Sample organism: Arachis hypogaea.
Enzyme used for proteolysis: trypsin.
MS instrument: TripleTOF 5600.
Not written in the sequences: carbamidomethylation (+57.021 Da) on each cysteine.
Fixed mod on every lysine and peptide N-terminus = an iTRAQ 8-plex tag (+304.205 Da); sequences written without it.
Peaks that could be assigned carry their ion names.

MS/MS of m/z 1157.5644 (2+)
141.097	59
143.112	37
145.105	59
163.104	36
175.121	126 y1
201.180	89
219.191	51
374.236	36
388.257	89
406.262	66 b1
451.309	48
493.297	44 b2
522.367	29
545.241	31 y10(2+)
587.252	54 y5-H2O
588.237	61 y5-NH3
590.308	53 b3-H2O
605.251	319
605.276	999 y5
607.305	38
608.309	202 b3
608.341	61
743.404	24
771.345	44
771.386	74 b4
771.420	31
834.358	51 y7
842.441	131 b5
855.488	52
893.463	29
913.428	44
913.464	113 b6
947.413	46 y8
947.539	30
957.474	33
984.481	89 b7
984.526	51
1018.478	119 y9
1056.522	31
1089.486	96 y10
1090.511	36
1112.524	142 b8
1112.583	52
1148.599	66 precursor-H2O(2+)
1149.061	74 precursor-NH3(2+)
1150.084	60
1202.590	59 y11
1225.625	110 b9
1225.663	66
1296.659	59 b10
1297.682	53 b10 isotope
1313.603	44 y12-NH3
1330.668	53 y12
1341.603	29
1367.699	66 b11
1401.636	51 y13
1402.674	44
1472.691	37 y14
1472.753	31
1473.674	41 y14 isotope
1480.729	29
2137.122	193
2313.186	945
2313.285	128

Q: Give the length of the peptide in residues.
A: 19 residues.

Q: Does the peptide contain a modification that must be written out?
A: Negative.

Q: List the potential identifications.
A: TSDYAAAQLAALNDPSMDR
Confidence: 99%

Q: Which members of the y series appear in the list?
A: y1, y5, y7, y8, y9, y10, y11, y12, y13 and y14.

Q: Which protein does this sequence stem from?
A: PUM-HD domain-containing protein (Ahy_A08g039146, A0A445BVE3), residues 574 to 592 (other genes whose proteins hold it: 3).